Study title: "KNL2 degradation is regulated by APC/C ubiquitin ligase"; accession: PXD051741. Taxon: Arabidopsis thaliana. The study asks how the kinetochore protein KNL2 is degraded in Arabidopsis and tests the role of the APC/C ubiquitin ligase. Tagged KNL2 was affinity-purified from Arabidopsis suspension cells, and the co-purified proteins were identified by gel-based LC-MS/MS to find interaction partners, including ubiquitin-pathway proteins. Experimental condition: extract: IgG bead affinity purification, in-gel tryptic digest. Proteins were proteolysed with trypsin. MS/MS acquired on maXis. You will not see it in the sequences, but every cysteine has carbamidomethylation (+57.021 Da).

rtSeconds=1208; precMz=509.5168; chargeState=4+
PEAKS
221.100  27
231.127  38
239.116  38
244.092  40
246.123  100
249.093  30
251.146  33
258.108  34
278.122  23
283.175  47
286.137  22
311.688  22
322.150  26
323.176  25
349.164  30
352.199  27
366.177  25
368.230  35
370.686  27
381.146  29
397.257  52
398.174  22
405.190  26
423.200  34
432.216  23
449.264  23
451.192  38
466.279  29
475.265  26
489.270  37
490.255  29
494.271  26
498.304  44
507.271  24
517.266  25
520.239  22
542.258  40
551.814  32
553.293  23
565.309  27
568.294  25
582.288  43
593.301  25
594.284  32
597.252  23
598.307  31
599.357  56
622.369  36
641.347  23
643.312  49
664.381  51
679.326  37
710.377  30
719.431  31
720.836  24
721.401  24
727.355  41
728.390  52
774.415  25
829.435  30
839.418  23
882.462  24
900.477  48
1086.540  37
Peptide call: VKHEVAVGEGEATETTHIK
Estimated confidence: 0.99
Competing matches: -
Modified residues: none | Calculated monoisotopic mass: 2034.0382 Da | Bonds covered: 9 of 18 | Neutral mass: 2034.038 Da | Residues the ladder does not order: V1-E4, V5-A6, V7-E9, G10-E11, H17-K19
What each peak is:
* 244.092 = GEG internal
* 258.108 = GEA internal
* 352.199 = THI internal
* 366.177 = HEV internal
* 397.257 = y3+
* 466.279 = a4+
* 475.265 = b9++
* 494.271 = b4+
* 498.304 = y4+
* 568.294 = b11++
* 599.357 = y5+
* 664.381 = b6+
* 710.377 = y6-H2O+
* 728.390 = y6+
* 829.435 = y7+
* 882.462 = y8-H2O+
* 900.477 = y8+
* 1086.540 = y10+